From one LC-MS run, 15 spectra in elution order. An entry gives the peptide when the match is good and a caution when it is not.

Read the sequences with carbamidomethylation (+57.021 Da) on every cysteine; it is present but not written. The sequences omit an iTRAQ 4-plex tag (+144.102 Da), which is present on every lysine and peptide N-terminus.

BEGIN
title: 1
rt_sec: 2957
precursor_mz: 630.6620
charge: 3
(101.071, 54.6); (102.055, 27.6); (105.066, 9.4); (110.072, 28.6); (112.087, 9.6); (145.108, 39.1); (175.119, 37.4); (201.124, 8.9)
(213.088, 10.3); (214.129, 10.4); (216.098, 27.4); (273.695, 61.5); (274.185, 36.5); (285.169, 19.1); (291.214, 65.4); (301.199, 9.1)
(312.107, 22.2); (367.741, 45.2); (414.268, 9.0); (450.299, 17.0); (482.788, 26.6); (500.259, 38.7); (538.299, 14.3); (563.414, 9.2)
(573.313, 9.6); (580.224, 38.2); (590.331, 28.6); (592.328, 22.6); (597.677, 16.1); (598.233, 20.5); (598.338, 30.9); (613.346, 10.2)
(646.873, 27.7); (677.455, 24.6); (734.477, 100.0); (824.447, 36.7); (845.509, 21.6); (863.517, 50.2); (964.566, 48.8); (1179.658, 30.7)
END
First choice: S(ph)ASQLSQTEGGGKK, confident, 98%
Backbone bonds with an ion: 9 of 13
Measured neutral mass: 1888.964 Da
Annotation:
- y5, 734.477
- y1, 291.214
- y2-NH3 2+, 273.695
- immonium Q, 101.071
- y6, 863.517
- y7, 964.566
- y5 2+, 367.741
- tag ion, 145.108
- b4-H3PO4, 500.259
- b4-H2O, 580.224
- y1-NH3, 274.185
- y9, 1179.658
- y9 2+, 590.331
- y10 2+, 646.873
- immonium E, 102.055
- internal SQ, 216.098
- y7 2+, 482.788
- y4, 677.455
- b1, 312.107
- y6-H2O, 845.509
- b4, 598.233
- b2-H3PO4, 285.169
- y8-NH3 2+, 538.299
- b5-H3PO4, 613.346
- y2, 563.414
- internal LS, 201.124

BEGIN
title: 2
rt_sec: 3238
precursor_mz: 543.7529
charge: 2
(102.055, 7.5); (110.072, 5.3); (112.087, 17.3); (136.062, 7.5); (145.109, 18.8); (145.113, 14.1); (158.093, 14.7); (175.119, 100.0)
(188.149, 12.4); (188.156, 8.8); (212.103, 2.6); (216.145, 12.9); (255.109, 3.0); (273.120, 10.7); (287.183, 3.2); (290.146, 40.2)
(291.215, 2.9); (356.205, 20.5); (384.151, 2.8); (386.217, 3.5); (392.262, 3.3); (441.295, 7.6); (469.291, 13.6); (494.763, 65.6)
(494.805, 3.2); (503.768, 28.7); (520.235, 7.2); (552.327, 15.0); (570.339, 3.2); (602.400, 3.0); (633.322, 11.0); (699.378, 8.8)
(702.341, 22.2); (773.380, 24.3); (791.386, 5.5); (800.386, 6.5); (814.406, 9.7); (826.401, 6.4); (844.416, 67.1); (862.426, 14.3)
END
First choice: AAS(ph)LTEDR, confident, 99%
Backbone bonds with an ion: 6 of 7
Measured neutral mass: 1085.491 Da
Annotation:
- y1, 175.119
- p-H3PO4 2+, 494.763
- y2, 290.146
- y7-H3PO4, 773.380
- y6-H3PO4, 702.341
- b3-H3PO4, 356.205
- tag ion, 145.109
- immonium R-NH3, 112.087
- y1-NH3, 158.093
- b4-H3PO4, 469.291
- b1, 216.145
- a1, 188.149
- y5, 633.322
- y2-NH3, 273.120
- b7-H3PO4, 814.406
- b6-H3PO4, 699.378
- immonium E, 102.055
- y4, 520.235
- b2, 287.183
- b5-H3PO4, 570.339

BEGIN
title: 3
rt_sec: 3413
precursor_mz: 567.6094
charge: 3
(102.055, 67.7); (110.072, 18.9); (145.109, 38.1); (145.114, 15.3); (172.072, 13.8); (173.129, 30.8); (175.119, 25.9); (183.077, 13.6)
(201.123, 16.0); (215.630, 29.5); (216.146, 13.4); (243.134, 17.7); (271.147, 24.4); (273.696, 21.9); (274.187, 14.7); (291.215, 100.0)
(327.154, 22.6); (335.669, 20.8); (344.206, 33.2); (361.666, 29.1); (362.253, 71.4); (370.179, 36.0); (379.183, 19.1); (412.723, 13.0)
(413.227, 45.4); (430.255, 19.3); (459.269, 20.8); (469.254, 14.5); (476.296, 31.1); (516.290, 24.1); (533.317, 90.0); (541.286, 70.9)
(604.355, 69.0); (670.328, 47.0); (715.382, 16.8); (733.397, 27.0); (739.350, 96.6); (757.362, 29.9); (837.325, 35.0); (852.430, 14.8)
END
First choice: AAGS(ph)QESLEAGNAK, confident, 99%
Backbone bonds with an ion: 8 of 13
Measured neutral mass: 1699.806 Da
Annotation:
- y1, 291.215
- y4, 533.317
- y2, 362.253
- b5-H3PO4, 541.286
- y5, 604.355
- immonium E, 102.055
- b6-H3PO4, 670.328
- b4-H3PO4, 413.227
- tag ion, 145.109
- b7-H2O, 837.325
- b3, 344.206
- y3, 476.296
- internal SL-CO, 173.129
- b7-H3PO4, 757.362
- y6, 733.397
- y4-NH3, 516.290
- y3-NH3, 459.269
- internal LE, 243.134
- y6-H2O, 715.382
- internal SL, 201.123
- y1-NH3, 274.187
- internal GN, 172.072
- b1, 216.146

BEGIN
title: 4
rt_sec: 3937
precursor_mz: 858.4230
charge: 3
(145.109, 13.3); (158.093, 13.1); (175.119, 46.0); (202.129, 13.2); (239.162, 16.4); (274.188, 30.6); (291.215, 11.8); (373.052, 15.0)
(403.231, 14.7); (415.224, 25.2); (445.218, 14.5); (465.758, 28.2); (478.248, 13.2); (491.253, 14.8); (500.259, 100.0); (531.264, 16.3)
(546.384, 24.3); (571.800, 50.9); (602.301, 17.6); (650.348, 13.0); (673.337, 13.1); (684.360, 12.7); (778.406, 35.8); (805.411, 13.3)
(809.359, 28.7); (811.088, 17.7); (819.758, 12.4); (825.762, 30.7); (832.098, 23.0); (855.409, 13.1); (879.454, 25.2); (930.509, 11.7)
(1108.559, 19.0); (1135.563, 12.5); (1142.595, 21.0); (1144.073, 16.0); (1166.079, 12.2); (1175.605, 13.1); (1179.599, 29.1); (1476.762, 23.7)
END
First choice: GGGGSAAARTS(ph)PTVATQTGASVTSTR, fairly confident, 85% / something else, doubtful, 15%
Backbone bonds with an ion: 12 of 25
Measured neutral mass: 2572.247 Da
Annotation:
- b11-H3PO4 2+, 500.259
- y1, 175.119
- y8, 778.406
- p-H3PO4 3+, 825.762
- y12, 1179.599
- b9 2+, 415.224
- y9, 879.454
- y15, 1476.762
- y11, 1108.559
- b7, 602.301
- b6, 531.264
- tag ion, 145.109
- b1, 202.129
- b8, 673.337
- y1-NH3, 158.093
- y6, 650.348
- b15-H3PO4 2+, 684.360

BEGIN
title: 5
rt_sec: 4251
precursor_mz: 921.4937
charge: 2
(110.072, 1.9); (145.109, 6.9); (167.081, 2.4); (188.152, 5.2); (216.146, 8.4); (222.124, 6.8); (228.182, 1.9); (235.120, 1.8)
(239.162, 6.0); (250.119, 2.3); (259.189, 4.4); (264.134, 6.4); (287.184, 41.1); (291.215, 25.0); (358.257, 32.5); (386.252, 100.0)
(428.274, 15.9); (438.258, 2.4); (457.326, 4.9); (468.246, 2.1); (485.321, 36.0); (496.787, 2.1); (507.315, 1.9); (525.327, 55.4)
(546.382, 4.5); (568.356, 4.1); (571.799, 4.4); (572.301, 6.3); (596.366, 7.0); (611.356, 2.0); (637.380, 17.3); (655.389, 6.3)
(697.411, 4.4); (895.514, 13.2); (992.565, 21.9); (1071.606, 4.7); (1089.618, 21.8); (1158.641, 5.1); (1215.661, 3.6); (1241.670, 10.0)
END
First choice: AAVVTS(ph)PPPTTAPHK, fairly confident, 90% / AAVVT(ph)SPPPTTAPHK, doubtful, 5%
Backbone bonds with an ion: 12 of 14
Measured neutral mass: 1840.973 Da
Annotation, taking the likeliest candidate:
- b3, 386.252
- y3, 525.327
- b2, 287.184
- b4, 485.321
- a3, 358.257
- y1, 291.215
- y8, 992.565
- y9, 1089.618
- y2, 428.274
- y7, 895.514
- b1, 216.146
- y4, 596.366
- tag ion, 145.109
- b6-H3PO4, 655.389
- a1, 188.152
- y10-H3PO4, 1158.641
- a4, 457.326
- y9-H2O, 1071.606
- a2, 259.189
- y5, 697.411
- b5-H2O, 568.356
- y8 2+, 496.787
- internal PPTTA, 468.246
- y3-H2O, 507.315
- immonium H, 110.072
- internal PH, 235.120

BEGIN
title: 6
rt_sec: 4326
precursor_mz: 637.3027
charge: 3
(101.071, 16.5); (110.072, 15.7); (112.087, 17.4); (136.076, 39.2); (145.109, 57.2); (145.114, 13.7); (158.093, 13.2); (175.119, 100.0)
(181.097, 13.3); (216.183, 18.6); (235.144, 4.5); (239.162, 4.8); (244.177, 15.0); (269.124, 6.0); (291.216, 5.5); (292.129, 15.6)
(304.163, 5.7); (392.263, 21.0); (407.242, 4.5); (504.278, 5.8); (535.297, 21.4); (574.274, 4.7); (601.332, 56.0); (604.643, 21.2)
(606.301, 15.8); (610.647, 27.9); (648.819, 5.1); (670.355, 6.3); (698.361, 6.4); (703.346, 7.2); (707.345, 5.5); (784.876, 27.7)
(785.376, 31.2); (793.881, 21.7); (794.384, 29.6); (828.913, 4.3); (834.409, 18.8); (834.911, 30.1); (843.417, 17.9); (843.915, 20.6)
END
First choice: VYQYSNSRS(ph)PSLER, fairly confident, 95%
Backbone bonds with an ion: 8 of 13
Measured neutral mass: 1908.886 Da
Annotation:
- y1, 175.119
- tag ion, 145.109
- y5, 601.332
- immonium Y, 136.076
- y13-H3PO4 2+ isotope, 785.376
- y13-H3PO4 2+, 784.876
- b3, 535.297
- p-H3PO4 3+, 604.643
- a1, 216.183
- immonium R-NH3, 112.087
- immonium Q, 101.071
- b9-H3PO4 2+, 606.301
- internal YQ, 292.129
- b1, 244.177
- y1-NH3, 158.093
- y12-H3PO4 2+, 703.346
- b4, 698.361
- y6-H3PO4, 670.355
- y4, 504.278
- y2, 304.163
- b2, 407.242

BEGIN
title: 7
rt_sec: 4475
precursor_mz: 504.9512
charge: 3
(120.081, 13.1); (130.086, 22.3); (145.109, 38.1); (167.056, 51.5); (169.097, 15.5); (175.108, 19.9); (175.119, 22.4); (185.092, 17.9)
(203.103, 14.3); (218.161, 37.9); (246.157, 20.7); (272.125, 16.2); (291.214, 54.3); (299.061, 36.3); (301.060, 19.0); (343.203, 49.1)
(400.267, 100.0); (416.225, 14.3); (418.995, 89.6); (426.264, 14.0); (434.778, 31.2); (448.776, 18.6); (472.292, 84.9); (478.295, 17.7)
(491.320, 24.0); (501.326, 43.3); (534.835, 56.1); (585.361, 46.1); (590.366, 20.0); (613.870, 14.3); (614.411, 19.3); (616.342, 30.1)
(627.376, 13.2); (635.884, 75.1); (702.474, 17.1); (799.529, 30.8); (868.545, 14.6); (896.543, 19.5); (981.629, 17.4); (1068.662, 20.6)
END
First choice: TTSIS(ph)PALARK, confident, 99%
Backbone bonds with an ion: 4 of 10
Measured neutral mass: 1511.832 Da
Annotation:
- y6 2+, 400.267
- p-H3PO4 3+, 472.292
- y9-H3PO4 2+, 534.835
- y1, 291.214
- y10-H3PO4 2+, 585.361
- y3-NH3, 501.326
- tag ion, 145.109
- a1, 218.161
- y7-H3PO4 2+, 434.778
- y6, 799.529
- b5-H3PO4, 616.342
- y8-H3PO4 2+, 491.320
- b1, 246.157
- y9-H3PO4, 1068.662
- y4-NH3, 614.411
- y8-H3PO4, 981.629
- y5, 702.474
- internal PA, 169.097
- y7-H3PO4, 868.545
- b3-H2O, 416.225

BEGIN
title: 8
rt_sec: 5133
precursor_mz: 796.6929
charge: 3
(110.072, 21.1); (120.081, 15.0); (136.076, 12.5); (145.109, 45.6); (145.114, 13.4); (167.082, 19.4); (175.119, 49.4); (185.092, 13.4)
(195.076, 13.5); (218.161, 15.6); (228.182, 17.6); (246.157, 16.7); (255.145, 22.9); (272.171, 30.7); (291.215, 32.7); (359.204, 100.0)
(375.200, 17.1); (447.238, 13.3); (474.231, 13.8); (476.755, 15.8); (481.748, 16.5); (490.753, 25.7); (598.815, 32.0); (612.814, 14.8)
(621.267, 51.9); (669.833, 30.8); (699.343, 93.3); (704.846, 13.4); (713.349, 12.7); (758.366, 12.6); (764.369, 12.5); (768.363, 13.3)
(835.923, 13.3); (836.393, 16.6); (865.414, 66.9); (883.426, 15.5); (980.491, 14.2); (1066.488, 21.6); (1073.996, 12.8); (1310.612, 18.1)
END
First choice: TEMDKSPFNSPS(ph)PQDSPR, fairly confident, 85% / something else, doubtful, 15%
Backbone bonds with an ion: 13 of 17
Measured neutral mass: 2387.057 Da
Annotation:
- y3, 359.204
- y6, 699.343
- y8-H3PO4, 865.414
- b4, 621.267
- y1, 175.119
- tag ion, 145.109
- b9 2+, 669.833
- y2, 272.171
- b6 2+, 490.753
- y2-NH3, 255.145
- y10-H3PO4, 1066.488
- internal SP-H2O, 167.082
- y12-H3PO4, 1310.612
- b2, 375.200
- b1, 246.157
- b6-H2O 2+, 481.748
- a1, 218.161
- immonium F, 120.081
- b8 2+, 612.814
- b6, 980.491
- y4, 474.231
- internal SP, 185.092
- b5 2+, 447.238
- y7-H3PO4, 768.363
- b10 2+, 713.349

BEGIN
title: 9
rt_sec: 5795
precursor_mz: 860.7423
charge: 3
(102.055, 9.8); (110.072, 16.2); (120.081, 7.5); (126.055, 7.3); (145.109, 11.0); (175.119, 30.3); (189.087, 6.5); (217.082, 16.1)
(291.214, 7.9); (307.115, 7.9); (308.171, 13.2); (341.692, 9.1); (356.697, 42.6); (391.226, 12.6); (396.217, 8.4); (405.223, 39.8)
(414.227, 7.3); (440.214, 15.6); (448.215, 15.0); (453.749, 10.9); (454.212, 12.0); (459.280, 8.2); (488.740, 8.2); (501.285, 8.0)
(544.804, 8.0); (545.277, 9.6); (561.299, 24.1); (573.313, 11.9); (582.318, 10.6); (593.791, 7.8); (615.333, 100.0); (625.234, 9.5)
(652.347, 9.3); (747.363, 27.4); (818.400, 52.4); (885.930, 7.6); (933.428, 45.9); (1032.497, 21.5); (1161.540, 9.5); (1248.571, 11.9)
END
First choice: SARSS(ph)PPPLSGASEVDAGELGSER, leaning, 80% / SARS(ph)SPPPLSGASEVDAGELGSER, doubtful, 20%
Measured neutral mass: 2579.205 Da
Annotation, taking the likeliest candidate:
- b5-H3PO4, 615.333
- y8, 818.400
- y9, 933.428
- b6-H3PO4 2+, 356.697
- b7-H3PO4 2+, 405.223
- y1, 175.119
- y7, 747.363
- y5, 561.299
- y10, 1032.497
- internal SE, 217.082
- y4, 448.215
- b5-H3PO4 2+, 308.171
- b7 2+, 454.212
- y12, 1248.571
- tag ion, 145.109
- b8-H3PO4 2+, 453.749
- b11-H3PO4 2+, 582.318
- immonium E, 102.055
- y11, 1161.540
- b3, 459.280
- b10-H2O 2+, 593.791
- y18 2+, 885.930
- internal SE-CO, 189.087

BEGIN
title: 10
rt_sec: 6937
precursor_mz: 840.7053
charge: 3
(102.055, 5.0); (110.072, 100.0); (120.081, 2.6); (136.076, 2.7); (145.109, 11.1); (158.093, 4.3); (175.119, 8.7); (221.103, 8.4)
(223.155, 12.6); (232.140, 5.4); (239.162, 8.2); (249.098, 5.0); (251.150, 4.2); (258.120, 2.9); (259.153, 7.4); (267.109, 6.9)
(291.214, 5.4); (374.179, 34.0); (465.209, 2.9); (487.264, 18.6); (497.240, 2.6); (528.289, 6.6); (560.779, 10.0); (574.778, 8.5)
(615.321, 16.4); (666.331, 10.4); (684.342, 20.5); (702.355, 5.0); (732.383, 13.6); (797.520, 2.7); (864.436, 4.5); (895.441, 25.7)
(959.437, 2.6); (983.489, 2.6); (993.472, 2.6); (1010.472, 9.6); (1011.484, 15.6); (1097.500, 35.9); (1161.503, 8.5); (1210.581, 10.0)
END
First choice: NDLQSPT(ph)EHISDYGFGGVM(ox)GR, leaning, 70% / NDLQS(ph)PTEHISDYGFGGVM(ox)GR, doubtful, 25%
Measured neutral mass: 2519.094 Da
Annotation, taking the likeliest candidate:
- immonium H, 110.072
- y11-CH4SO, 1097.500
- b2, 374.179
- y9-CH4SO, 895.441
- b5-H2O, 684.342
- b3, 487.264
- b4, 615.321
- b8-H3PO4, 1011.484
- y8-CH4SO, 732.383
- internal HI-CO, 223.155
- tag ion, 145.109
- y12-CH4SO, 1210.581
- y10-CH4SO, 1010.472
- y1, 175.119
- b9-H3PO4 2+, 574.778
- y11, 1161.503
- b1, 259.153
- internal EH, 267.109
- y6-CH4SO, 528.289
- y2, 232.140
- internal EH-H2O, 249.098
- b5, 702.355
- immonium E, 102.055
- y1-NH3, 158.093
- internal HI, 251.150
- immonium Y, 136.076
- immonium F, 120.081
- y9, 959.437

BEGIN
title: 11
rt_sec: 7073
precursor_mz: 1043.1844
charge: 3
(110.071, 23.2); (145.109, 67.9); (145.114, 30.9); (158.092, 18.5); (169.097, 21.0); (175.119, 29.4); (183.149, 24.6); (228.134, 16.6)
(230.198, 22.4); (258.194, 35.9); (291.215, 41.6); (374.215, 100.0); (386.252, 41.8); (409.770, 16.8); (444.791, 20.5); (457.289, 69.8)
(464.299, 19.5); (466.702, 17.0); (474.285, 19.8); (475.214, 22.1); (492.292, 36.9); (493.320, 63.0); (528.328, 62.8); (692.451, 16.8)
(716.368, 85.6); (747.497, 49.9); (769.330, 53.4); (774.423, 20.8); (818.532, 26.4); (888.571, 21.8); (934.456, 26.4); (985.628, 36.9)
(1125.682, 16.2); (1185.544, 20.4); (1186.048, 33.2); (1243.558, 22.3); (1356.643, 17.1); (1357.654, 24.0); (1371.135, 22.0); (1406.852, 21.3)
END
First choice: ISFPANCPDTM(ox)ASAPIAAS(ph)PPVKEK, fairly confident, 90%
Backbone bonds with an ion: 8 of 24
Measured neutral mass: 3126.531 Da
Annotation:
- tag ion, 145.109
- y6 2+, 493.320
- y1, 291.215
- y6, 985.628
- b3, 492.292
- b1, 258.194
- b7, 934.456
- a1, 230.198
- y5, 888.571
- y11-H3PO4, 1406.852
- b6, 774.423
- y5 2+, 444.791
- b3-H2O, 474.285
- a3, 464.299
- y3, 692.451
- y8-H3PO4, 1125.682
Probable second peptide in the scan: LQAALDNEAGGRPAMEPGNGSLDLGGDAAGR, charge 3, m/z 1042.18; its peaks: y1 175.119, y4 374.215, b2 386.252, b3 457.289, b4 528.328, y8 716.368, y15 1356.643

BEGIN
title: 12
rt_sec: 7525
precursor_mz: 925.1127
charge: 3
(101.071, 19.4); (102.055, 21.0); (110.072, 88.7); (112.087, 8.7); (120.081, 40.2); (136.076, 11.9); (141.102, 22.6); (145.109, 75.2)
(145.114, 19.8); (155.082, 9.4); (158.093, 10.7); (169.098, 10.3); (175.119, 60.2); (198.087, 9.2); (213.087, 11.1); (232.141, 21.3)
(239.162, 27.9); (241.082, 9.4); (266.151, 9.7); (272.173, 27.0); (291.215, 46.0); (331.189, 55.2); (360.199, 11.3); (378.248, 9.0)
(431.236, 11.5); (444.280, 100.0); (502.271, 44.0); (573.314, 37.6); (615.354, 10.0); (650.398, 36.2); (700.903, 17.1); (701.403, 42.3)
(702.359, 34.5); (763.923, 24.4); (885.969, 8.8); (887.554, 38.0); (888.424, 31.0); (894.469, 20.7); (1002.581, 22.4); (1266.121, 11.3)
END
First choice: WLEEADSSSGS(ph)PTSIDKIAAQGR, leaning, 75% / WLEEADS(ph)SSGSPTSIDKIAAQGR, doubtful, 10% / WLEEADSS(ph)SGSPTSIDKIAAQGR, doubtful, 5%
Measured neutral mass: 2772.316 Da
Annotation, taking the likeliest candidate:
- tag ion, 145.109
- y1, 175.119
- b1, 331.189
- y5, 502.271
- y7, 887.554
- b3, 573.314
- b4, 702.359
- b6, 888.424
- y14-H3PO4 2+, 763.923
- y8, 1002.581
- y2, 232.141
- immonium E, 102.055
- y17-H3PO4 2+, 894.469
- immonium Q, 101.071
- y12 2+, 700.903
- y4, 431.236
- y3, 360.199
- y1-NH3, 158.093
- y6, 615.354
- immonium R-NH3, 112.087

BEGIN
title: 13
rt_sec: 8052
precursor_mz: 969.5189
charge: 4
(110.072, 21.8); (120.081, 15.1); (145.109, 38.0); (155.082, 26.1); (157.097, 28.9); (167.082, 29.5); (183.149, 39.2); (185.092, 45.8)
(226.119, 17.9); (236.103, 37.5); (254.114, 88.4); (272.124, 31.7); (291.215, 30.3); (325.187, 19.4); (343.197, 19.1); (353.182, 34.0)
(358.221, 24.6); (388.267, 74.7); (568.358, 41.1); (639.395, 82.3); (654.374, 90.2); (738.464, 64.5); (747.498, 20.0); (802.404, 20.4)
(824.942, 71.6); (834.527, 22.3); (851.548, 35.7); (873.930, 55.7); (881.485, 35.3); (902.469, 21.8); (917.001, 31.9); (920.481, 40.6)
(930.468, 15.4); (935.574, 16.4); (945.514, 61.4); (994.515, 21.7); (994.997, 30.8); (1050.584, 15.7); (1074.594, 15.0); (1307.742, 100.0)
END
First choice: VGGPLAVLGPS(ph)RSSEDLAGPLPSSVPSSTTSSKPK, doubtful, 35% / VGGPLAVLGPSRSS(ph)EDLAGPLPSSVPSSTTSSKPK, doubtful, 30% / VGGPLAVLGPSRS(ph)SEDLAGPLPSSVPSSTTSSKPK, doubtful, 30%
Measured neutral mass: 3874.046 Da
Annotation, taking the likeliest candidate:
- y10, 1307.742
- y10 2+, 654.374
- internal PSS-H2O, 254.114
- b6, 639.395
- y2, 388.267
- b16-H3PO4 2+, 824.942
- b7, 738.464
- b19-H3PO4 2+, 945.514
- b16 2+, 873.930
- internal PS, 185.092
- b5, 568.358
- tag ion, 145.109
- b8, 851.548
- b17-H3PO4 2+, 881.485
- b18-H3PO4 2+, 917.001
- internal PSS, 272.124
- y1, 291.215
- internal PS-H2O, 167.082
- internal PS-CO, 157.097
- internal GP, 155.082
- b3, 358.221
- y5, 834.527
- y4, 747.498
- internal GGPL, 325.187
- internal AGP, 226.119
- y6, 935.574
- b21-H3PO4 2+, 1050.584
- b17 2+, 930.468

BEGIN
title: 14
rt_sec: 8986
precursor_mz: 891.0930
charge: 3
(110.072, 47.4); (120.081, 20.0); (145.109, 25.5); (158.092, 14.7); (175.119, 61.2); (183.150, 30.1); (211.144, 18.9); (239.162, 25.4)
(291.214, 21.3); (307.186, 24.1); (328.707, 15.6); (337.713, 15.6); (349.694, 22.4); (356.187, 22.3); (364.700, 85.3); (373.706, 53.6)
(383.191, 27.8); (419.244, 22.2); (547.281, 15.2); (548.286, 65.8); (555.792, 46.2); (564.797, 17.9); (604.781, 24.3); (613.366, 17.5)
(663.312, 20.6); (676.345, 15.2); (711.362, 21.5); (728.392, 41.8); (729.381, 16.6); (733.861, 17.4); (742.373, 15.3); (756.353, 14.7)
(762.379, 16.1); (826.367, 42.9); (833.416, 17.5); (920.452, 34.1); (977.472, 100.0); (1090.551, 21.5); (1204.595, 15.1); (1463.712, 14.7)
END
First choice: RRSS(ph)DPLGDTASNLGSAVDELMR, leaning, 65% / RRS(ph)SDPLGDTASNLGSAVDELMR, doubtful, 35%
Measured neutral mass: 2670.257 Da
Annotation, taking the likeliest candidate:
- y9, 977.472
- b5-H3PO4 2+, 364.700
- y4, 548.286
- y1, 175.119
- b9-H3PO4 2+, 555.792
- b5, 826.367
- b5-H3PO4, 728.392
- y8, 920.452
- internal PL-CO, 183.150
- internal DPLG, 383.191
- tag ion, 145.109
- b9 2+, 604.781
- b4-H3PO4 2+, 307.186
- y3, 419.244
- y10, 1090.551
- y5, 663.312
- internal PL, 211.144
- b4-H3PO4, 613.366
- y7, 833.416
- y6, 762.379
- b13-H3PO4 2+, 742.373
- y11, 1204.595
- y1-NH3, 158.092
- y14, 1463.712

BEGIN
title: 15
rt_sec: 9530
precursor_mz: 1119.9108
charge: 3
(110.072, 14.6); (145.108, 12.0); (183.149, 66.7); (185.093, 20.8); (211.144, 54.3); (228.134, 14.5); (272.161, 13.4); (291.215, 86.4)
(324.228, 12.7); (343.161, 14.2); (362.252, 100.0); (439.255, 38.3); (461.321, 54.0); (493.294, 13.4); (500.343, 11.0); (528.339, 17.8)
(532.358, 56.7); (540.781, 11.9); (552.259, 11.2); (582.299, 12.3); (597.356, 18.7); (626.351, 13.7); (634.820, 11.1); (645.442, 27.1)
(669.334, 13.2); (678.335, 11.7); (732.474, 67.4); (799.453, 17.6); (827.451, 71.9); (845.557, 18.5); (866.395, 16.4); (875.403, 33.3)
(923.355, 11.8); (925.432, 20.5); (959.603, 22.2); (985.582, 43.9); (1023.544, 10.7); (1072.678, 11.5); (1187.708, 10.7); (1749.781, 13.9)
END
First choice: RQVS(ph)TEPSSTSSSSSDPILDLNISLAVAK, leaning, 65% / RQVST(ph)EPSSTSSSSSDPILDLNISLAVAK, doubtful, 20%
Measured neutral mass: 3356.711 Da
Annotation, taking the likeliest candidate:
- y2, 362.252
- y1, 291.215
- b6-H3PO4, 827.451
- y6, 732.474
- internal PI-CO, 183.149
- y4, 532.358
- internal PI, 211.144
- y3, 461.321
- internal DPIL, 439.255
- b16-H3PO4 2+, 875.403
- y5, 645.442
- y8, 959.603
- internal PS, 185.093
- b6, 925.432
- b4-H3PO4, 597.356
- y7, 845.557
- b3, 528.339
- internal QV, 228.134
- internal DLN, 343.161
- internal SLA, 272.161
- internal PIL, 324.228
- tag ion, 145.108
- y9, 1072.678
- a3, 500.343
- y10, 1187.708

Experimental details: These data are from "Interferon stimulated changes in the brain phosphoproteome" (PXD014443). The sample comes from Mus musculus. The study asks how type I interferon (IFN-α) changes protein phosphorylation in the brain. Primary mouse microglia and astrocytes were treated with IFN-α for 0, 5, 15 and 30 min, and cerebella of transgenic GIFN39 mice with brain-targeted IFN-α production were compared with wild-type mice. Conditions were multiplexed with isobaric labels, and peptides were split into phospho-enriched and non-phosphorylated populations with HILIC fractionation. Urea/thiourea lysis, reduction/alkylation, trypsin digestion, 4-plex iTRAQ labelling, phosphopeptide enrichment into single, multi and non-phosphorylated pools, offline HILIC fractionation (10 fractions), DDA on Q Exactive Plus. Experimental condition: material: primary astrocytes; extract: singly phosphorylated peptides; fraction: 2. Proteolysis was carried out with trypsin.